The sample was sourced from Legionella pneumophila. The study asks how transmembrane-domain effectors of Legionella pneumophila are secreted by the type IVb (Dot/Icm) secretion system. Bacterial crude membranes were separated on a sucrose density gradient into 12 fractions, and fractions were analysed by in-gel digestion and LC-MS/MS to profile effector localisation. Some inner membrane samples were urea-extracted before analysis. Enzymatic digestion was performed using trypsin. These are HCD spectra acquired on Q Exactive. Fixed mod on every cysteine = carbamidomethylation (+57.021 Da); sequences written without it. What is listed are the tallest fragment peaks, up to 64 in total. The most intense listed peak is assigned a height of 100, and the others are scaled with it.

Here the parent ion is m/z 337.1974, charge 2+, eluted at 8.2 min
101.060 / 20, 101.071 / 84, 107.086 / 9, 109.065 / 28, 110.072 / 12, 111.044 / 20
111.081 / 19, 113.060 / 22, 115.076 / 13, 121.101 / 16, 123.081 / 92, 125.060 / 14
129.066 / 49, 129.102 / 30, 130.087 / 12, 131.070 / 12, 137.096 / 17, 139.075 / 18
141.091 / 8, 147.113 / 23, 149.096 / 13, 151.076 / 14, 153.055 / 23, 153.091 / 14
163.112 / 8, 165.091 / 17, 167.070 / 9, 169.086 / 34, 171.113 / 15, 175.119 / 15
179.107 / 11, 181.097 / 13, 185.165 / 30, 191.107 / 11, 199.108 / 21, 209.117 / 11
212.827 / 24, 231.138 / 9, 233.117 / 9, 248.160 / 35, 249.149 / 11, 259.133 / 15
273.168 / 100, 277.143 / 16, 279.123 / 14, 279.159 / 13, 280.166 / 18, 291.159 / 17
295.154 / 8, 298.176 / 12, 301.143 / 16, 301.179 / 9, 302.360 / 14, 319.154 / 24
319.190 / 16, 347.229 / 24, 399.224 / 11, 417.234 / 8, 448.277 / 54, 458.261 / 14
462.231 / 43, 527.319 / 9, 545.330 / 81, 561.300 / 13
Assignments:
  147.113 y1
  248.160 y2
  347.229 y3
  448.277 y4
  545.330 y5
  273.168 y5++
  129.066 b2
  129.102 y1-H2O
  130.087 y1-NH3
  527.319 y5-H2O
  101.071 a2
  280.166 internal PTV-H2O
  298.176 internal PTV
  399.224 internal PTVT
Putative peptide: GAPTVTK, probability 0.99
Elemental formula: C29H52N8O10 | Matched intensity: 38% | Backbone bonds with an ion: 5 of 6 | Observed mass: 672.380 Da | Residues the ladder does not order: G1-A2